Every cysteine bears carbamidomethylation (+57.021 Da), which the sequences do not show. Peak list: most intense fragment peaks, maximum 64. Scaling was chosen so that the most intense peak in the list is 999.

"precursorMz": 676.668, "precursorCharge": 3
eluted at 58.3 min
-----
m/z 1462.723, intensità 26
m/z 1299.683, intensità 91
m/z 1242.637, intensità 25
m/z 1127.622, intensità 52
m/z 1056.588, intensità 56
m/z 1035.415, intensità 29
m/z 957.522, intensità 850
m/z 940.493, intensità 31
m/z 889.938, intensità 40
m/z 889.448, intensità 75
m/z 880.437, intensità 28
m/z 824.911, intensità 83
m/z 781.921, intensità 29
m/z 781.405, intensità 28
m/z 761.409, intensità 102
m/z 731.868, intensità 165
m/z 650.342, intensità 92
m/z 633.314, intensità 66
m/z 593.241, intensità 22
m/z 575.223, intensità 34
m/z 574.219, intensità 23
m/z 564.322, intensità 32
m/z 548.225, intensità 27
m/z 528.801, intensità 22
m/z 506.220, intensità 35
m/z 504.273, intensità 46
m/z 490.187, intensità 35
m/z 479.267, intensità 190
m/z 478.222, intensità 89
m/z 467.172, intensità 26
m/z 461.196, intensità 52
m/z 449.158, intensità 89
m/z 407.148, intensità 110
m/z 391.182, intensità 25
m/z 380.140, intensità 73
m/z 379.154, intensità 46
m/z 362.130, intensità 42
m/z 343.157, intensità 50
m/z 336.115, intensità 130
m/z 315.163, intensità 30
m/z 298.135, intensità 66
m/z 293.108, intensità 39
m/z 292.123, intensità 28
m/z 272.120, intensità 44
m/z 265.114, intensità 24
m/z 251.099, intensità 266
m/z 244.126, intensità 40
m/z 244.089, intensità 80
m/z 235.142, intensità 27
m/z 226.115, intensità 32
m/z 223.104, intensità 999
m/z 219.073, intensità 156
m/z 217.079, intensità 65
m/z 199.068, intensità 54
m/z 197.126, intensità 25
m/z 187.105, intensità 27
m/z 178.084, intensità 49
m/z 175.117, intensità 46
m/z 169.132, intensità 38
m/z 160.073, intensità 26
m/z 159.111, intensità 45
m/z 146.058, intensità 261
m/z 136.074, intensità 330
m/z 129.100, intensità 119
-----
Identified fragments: {"y1": 175.117, "y3": 391.182, "y4": 504.273, "y5": 633.314, "y6": 761.409, "y8": 957.522, "y8++": 479.267, "y9": 1056.588, "y9++": 528.801, "y10": 1127.622, "y10++": 564.322, "y11": 1242.637, "y12": 1299.683, "y12++": 650.342, "y13": 1462.723, "y13++": 731.868, "y14++": 781.405, "y15++": 824.911, "y16++": 889.448, "b2": 251.099, "b3": 380.140, "b4": 467.172, "y4-NH3++": 244.126, "y8-NH3": 940.493, "y16-H2O++": 880.437, "b3-H2O": 362.130, "b4-H2O": 449.158, "b5-H2O": 548.225, "a2": 223.104, "SV-CO internal": 159.111, "VP-CO internal": 169.132, "SV internal": 187.105, "VP internal": 197.126, "ES-H2O internal": 199.068, "ES internal": 217.079, "GDA internal": 244.089, "YE-CO internal": 265.114, "YE internal": 293.108, "YGD internal": 336.115, "GDAV internal": 343.157, "imm. Y": 136.074}
Match: SYESVYGDAVPVKELSER
Estimated confidence: 0.99
Modified residues: none | Monoisotopic mass: 2026.9848 Da | Share of listed intensity explained: 77% | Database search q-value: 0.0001 | Protein: Proteasome subunit alpha type-3 (PAG1, O23715) | Position in protein: 98-115 | Organism: Arabidopsis thaliana | Neutral mass: 2026.982 Da

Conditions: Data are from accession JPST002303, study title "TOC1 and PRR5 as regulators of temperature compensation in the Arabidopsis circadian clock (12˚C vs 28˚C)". Taxon: Arabidopsis thaliana. The proteins had been digested by trypsin. Spectra were recorded on Orbitrap Exploris 480 using HCD fragmentation.